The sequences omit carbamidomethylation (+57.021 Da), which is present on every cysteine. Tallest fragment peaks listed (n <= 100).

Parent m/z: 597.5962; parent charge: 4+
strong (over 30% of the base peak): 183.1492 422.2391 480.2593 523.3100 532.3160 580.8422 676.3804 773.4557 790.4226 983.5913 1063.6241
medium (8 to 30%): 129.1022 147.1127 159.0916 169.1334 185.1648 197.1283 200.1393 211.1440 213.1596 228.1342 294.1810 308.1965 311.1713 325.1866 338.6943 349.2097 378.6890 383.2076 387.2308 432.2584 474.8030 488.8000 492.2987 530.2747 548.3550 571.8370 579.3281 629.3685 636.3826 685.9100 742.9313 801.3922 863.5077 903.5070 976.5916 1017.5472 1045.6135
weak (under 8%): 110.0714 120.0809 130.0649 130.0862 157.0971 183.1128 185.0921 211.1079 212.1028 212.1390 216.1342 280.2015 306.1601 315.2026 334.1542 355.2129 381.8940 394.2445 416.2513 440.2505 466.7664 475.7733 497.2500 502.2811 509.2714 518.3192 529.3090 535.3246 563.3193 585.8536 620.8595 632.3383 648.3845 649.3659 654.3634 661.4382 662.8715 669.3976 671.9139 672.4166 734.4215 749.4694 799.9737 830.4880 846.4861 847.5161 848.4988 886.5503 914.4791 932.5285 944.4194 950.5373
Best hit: SKVAHILNISPPLNLNPVWFK (99%)
Calculated mass: 2386.3525 Da
Precursor mass error: +1.3 ppm
Matched intensity: 72%
Cleavages seen: 17 of 20
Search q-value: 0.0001
Marked peaks: {"y(5)+": 676.3804, "b(10)-H2O++": 523.3100, "b(10)++": 532.3160, "internal PPLN": 422.2391, "b(10)+": 1063.6241, "y(3)+": 480.2593, "y(6)+": 790.4226, "b(11)++": 580.8422, "internal PL-CO": 183.1492, "y(1)-H2O+": 129.1022, "internal LN": 228.1342, "internal PL": 211.1440, "Imm-W": 159.0916, "internal PVW": 383.2076, "b(8)++": 432.2584, "b(9)++": 488.8000, "y(8)+": 1017.5472, "y(5)++": 338.6943, "y(2)+": 294.1810, "internal PPL": 308.1965, "b(10)-H2O+": 1045.6135, "internal LN-CO": 200.1393, "b(14)++": 742.9313, "b(12)++": 629.3685, "b(9)+": 976.5916, "y(7)+": 903.5070, "b(13)++": 685.9100, "internal PV": 197.1283, "b(8)+": 863.5077, "b(6)+": 636.3826, "internal PV-CO": 169.1334, "internal PLN": 325.1866, "y(1)+": 147.1127, "b(11)-H2O++": 571.8370, "internal NPV": 311.1713, "internal PVWF": 530.2747, "y(4)+": 579.3281, "b(7)+": 749.4694, "b(3)+": 315.2026, "internal PPLNL": 535.3246, "b(10)+++": 355.2129, "internal SP-CO": 157.0971, "y(11)++": 662.8715, "b(2)+": 216.1342, "Imm-F": 120.0809, "internal WF-CO": 306.1601, "internal PPLNLN": 649.3659, "internal SP": 185.0921, "y(1)-NH3+": 130.0862, "internal NPVW": 497.2500, "b(14)-NH3++": 734.4215, "y(11)-NH3++": 654.3634, "b(8)-NH3+": 846.4861, "internal NP": 212.1028, "b(12)-NH3++": 620.8595, "Imm-H": 110.0714, "internal WF": 334.1542}
Looks chimeric with: VLPLPIFTPAK (2+, m/z 598.38): b(2)+ 213.1596, y(4)+ 416.2513, y(5)+ 563.3193, y(7)+ 773.4557, y(9)+ 983.5913

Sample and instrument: Biological source: Homo sapiens. Sample details: material: right atrium biopsy; clinical group: mitral valve regurgitation; fraction: 7. Enzymatic digestion was performed using trypsin. Acquisition details: instrument Q Exactive, fragmentation HCD.